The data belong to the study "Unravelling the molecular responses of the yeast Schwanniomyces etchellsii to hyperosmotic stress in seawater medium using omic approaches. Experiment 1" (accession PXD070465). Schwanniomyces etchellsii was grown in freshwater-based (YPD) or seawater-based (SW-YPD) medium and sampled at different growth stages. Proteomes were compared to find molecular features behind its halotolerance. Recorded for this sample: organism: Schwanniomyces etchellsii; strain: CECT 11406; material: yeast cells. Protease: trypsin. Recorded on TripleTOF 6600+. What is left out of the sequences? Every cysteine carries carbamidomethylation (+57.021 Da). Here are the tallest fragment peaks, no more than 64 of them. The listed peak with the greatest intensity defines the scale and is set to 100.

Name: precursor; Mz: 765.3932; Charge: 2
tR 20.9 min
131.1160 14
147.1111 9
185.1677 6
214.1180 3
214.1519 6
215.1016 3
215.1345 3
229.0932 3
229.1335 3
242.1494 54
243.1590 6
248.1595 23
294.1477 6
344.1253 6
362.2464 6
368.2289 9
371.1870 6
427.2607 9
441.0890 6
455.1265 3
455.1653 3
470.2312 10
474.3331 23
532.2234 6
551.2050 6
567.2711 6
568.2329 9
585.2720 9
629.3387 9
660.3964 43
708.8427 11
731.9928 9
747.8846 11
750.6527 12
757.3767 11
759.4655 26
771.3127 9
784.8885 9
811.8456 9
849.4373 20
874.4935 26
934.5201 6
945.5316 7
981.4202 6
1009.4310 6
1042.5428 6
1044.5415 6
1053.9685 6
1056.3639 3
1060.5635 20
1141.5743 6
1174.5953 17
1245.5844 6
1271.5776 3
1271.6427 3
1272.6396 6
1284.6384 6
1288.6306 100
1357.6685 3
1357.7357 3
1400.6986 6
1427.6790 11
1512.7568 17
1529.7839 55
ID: LQNNDADVGELLTK
Estimated confidence: firm
Alternatives: n/a
Mods: none | Bond coverage: 11 of 13 | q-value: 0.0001 | Observed mass: 1528.772 Da
Ions assigned: 147.1111: y1, 214.1519: a2, 215.1016: int(DV), 229.0932: int(NN), 242.1494: b2, 248.1595: y2, 470.2312: b4, 474.3331: y4, 568.2329: b5-NH3, 585.2720: b5, 660.3964: y6, 708.8427: y13^2, 759.4655: y7, 771.3127: b7, 874.4935: y8, 945.5316: y9, 1042.5428: y10-H2O, 1060.5635: y10, 1174.5953: y11, 1288.6306: y12, 1529.7839: precursor